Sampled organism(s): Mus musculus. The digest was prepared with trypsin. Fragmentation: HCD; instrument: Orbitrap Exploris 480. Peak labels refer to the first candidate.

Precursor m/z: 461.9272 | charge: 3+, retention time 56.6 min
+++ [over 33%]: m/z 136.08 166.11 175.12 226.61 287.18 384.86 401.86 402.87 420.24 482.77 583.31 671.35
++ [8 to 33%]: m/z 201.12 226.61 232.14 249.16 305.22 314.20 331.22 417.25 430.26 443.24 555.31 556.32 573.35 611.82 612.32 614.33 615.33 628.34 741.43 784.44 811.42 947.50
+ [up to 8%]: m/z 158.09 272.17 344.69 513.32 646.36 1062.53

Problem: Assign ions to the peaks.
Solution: 175.12 is y1 +R, 331.22 is y2 +R, 166.11 is y2^2+, 573.35 is y4 +LE, 287.18 is y4^2+, 344.69 is y5^2+ +D, 482.77 is y7^2+ +YL, 420.24 is b1 +[TMTpro]-D, 583.31 is b2 +Y, 811.42 is b4 +LD, 158.09 is y1-NH3, 314.20 is y2-NH3, 443.24 is y3-NH3, 556.32 is y4-NH3, 671.35 is y5-NH3, 784.44 is y6-NH3, 947.50 is y7-NH3, 555.31 is a2, 136.08 is imm. Y, 305.22 is cleaved tag

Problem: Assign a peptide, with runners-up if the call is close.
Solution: [TMTpro]-DYLDLERR
Posterior probability: 99%
Other possibilities: none in contention

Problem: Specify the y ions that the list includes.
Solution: y1, y2, y4, y5 and y7.

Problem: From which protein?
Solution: Protein HEXIM2 (Hexim2, Q3TVI4), residues 215 to 222.

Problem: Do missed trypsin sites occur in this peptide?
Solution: 1 left uncut: after R7.